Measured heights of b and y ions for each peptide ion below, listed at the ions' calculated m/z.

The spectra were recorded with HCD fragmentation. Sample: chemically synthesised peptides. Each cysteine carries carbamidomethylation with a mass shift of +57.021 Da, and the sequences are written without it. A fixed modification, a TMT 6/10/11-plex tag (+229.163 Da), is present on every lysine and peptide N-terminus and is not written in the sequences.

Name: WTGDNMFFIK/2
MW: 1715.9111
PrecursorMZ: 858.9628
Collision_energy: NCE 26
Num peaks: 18
376.276 89 y1
416.250 55 b1
489.360 32 y2
517.297 26 b2
574.319 6 b3
636.428 29 y3
689.346 100 b4
783.497 23 y4
803.389 14 b5
914.537 12 y5
934.429 26 b6
1028.580 87 y6
1081.497 27 b7
1143.607 5 y7
1200.628 31 y8
1228.566 35 b8
1301.676 56 y9
1341.650 46 b9

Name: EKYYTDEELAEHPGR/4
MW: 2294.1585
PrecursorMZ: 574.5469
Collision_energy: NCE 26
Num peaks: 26
165.100 2 y3^2
175.119 4 y1
232.140 2 y2
233.630 23 y4^2
298.151 8 y5^2
329.193 61 y3
333.670 16 y6^2
358.739 1 b2^2
390.212 23 y7^2
440.271 5 b3^2
454.733 5 y8^2
466.252 32 y4
519.254 5 y9^2
521.802 9 b4^2
572.326 12 b5^2
595.295 35 y5
629.840 34 b6^2
656.331 32 b12^3
666.332 40 y6
694.361 40 b7^2
707.690 1 b14^3
758.882 100 b8^2
779.416 7 y7
815.424 29 b9^2
850.943 22 b10^2
915.464 24 b11^2

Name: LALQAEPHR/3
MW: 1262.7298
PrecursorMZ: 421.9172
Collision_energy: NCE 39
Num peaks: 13
156.593 2 y2^2
175.119 46 y1
205.119 12 y3^2
312.178 14 y2
343.254 41 b1
409.231 60 y3
414.291 100 b2
527.375 35 b3
538.273 4 y4
609.310 10 y5
655.434 12 b4
726.471 2 b5
737.369 2 y6

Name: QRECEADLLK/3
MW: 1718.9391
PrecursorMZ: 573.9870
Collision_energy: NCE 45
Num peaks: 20
257.669 9 b2^2
322.190 7 b3^2
358.229 21 b1
359.239 3 y4^2
376.276 83 y1
402.205 6 b4^2
466.727 15 b5^2
489.360 53 y2
502.245 9 b6^2
514.330 4 b2
559.759 100 b7^2
602.444 24 y3
616.301 5 b8^2
643.372 8 b3
717.471 11 y4
788.508 7 y5
932.446 6 b5
1003.483 4 b6
1118.510 50 b7
1231.594 5 b8

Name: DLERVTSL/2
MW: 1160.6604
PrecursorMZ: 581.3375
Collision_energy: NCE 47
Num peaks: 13
132.102 21 y1
219.134 28 y2
320.182 2 y3
345.197 100 b1
372.216 31 b4^2
421.750 2 b5^2
458.281 84 b2
472.274 3 b6^2
515.790 4 b7^2
575.351 11 y5
587.324 61 b3
704.394 24 y6
817.478 20 y7

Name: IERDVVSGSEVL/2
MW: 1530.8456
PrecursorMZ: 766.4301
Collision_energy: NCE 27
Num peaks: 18
132.102 1 y1
231.170 7 y2
343.254 2 b1
471.285 4 b6^2
472.297 1 b2
514.801 3 b7^2
543.311 3 b8^2
586.827 5 b9^2
591.298 2 y6
651.349 61 b10^2
700.883 100 b11^2
743.425 7 b4
789.435 3 y8
842.493 2 b5
941.562 4 b6
1172.647 1 b9
1189.606 1 y11
1301.690 5 b10